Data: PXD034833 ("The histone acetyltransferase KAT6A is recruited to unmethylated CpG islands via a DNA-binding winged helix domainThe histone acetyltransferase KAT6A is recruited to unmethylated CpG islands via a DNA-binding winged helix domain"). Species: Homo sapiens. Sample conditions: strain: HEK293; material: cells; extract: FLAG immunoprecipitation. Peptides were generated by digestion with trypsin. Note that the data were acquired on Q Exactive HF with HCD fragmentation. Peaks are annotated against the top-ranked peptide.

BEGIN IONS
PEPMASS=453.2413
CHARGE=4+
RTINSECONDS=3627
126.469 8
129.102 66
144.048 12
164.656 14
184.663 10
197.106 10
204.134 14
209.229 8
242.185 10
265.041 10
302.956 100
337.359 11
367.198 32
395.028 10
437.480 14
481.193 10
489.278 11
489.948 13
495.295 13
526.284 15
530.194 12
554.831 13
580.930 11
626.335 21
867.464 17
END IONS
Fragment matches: 204.134: y2 +GK, 367.198: y3 +Y, 495.295: y4 +K, 626.335: y5 +M, 554.831: y10(2+), 489.278: y13(3+) +DEI, 129.102: y1-18
Best match: NTEDEILKAAVMKYGK
Confidence in the match: 0.90
Other candidates: n/a
Modified residues: none
Monoisotopic mass: 1808.9342 Da
Precursor mass error: +1.0 ppm
Cleavages seen: 6 of 15
Protein: Cell division cycle 5-like protein (CDC5L, Q99459)
Residues: 13-28
Organism: Homo sapiens
Measured neutral mass: 1808.936 Da
Order not shown by the fragments: N1-E3, D4-I6, L7-V11, G15-K16